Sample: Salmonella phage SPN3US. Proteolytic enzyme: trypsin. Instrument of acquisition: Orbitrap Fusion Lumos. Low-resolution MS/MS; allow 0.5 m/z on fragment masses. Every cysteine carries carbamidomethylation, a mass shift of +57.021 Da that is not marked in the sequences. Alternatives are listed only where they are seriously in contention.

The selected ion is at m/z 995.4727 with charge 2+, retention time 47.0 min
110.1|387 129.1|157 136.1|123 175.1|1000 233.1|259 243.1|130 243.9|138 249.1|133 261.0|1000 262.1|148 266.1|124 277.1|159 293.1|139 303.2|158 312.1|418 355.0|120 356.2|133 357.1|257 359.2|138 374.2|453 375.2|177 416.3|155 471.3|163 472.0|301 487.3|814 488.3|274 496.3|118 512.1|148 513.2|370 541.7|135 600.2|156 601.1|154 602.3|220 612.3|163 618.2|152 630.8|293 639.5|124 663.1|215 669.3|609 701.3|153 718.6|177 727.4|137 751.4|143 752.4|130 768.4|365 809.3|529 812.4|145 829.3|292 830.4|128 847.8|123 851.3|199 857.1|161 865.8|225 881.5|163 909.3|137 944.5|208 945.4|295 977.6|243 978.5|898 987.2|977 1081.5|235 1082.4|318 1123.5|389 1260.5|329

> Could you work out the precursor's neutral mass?
By the relation M = (m/z − 1.00728) × 2, M is 1988.931 Da.

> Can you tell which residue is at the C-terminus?
Arginine, i.e. R.

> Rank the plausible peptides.
MEIYENEHDQVDAIKR
Assignment confidence: high, 99%

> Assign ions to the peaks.
110.1 (immonium H) | 136.1 (immonium Y) | 175.1 (y_1) | 233.1 (a_2) | 243.1 (b_2-H2O) | 261.0 (b_2) | 303.2 (y_2) | 356.2 (b_3-H2O) | 374.2 (b_3) | 416.3 (y_3) | 487.3 (y_4) | 488.3 (y_4 iso1) | 602.3 (y_5) | 701.3 (y_6) | 727.4 (y_12^2+) | 809.3 (y_13^2+) | 812.4 (y_7-NH3) | 829.3 (y_7) | 830.4 (y_7 iso1) | 909.3 (b_7) | 944.5 (y_8) | 1081.5 (y_9)

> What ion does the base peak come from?
m/z 175.1 is identified as y_1, representing the last residue (R), charge 1+.

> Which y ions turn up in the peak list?
y1, y2, y3, y4, y5, y6, y7, y8, y9, y12 and y13.

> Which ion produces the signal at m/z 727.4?
Identity of m/z 727.4: y_12^2+ - the last 12 residues (ENEHDQVDAIKR), charge 2+.

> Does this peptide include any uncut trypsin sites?
The count is 1, after K15.